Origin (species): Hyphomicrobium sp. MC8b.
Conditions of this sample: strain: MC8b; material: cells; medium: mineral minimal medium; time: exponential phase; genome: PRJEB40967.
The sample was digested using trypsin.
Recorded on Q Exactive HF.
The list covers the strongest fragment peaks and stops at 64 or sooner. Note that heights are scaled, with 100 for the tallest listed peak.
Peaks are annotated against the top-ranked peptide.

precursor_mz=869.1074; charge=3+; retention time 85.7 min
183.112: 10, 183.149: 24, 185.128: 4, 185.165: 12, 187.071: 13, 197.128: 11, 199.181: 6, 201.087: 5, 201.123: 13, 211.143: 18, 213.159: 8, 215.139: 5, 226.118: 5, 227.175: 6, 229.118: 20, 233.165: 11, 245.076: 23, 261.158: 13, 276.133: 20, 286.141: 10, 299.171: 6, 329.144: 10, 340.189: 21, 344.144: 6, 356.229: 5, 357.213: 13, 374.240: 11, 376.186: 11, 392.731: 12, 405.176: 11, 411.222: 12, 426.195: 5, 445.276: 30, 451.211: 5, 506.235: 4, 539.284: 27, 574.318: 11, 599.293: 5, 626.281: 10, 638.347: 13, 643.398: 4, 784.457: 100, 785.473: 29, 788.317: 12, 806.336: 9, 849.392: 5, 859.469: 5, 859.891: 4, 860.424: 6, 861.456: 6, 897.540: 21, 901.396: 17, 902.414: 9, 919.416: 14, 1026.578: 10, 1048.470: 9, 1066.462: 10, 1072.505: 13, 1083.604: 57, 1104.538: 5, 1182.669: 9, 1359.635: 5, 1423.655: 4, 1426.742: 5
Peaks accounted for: nothing assigned
Proposed sequence: none found
Measured neutral mass: 2604.300 Da